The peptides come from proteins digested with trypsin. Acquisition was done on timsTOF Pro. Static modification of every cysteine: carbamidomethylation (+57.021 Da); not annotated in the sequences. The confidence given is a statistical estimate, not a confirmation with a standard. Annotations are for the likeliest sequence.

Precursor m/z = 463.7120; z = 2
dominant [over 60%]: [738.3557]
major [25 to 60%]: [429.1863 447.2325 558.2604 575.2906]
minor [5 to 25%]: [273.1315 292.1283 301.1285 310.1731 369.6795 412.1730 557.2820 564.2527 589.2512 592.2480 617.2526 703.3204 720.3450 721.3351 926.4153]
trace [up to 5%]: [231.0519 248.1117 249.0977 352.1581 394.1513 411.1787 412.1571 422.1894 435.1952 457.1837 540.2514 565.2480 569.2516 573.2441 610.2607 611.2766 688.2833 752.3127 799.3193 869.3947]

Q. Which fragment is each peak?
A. 310.1731 (y2) | 447.2325 (y3) | 575.2906 (y4) | 738.3557 (y5) | 369.6795 (y5^2) | 869.3947 (y6) | 435.1952 (y6^2) | 617.2526 (b5) | 557.2820 (y4-H2O) | 558.2604 (y4-NH3) | 721.3351 (y5-NH3) | 589.2512 (a5) | 926.4153 (prec) | 273.1315 (internal-HY-CO) | 292.1283 (internal-YQ) | 301.1285 (internal-HY) | 429.1863 (internal-YQH) | 592.2480 (internal-YQHY)

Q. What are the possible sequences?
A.
#1 GMYQHYK, secure

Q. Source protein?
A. 4-hydroxy-tetrahydrodipicolinate synthase (dapA, Q9A900), residues 117 to 123.

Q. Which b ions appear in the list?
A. b5.

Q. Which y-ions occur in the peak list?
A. y2, y3, y4, y5 and y6.

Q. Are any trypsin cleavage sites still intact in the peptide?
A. None were missed.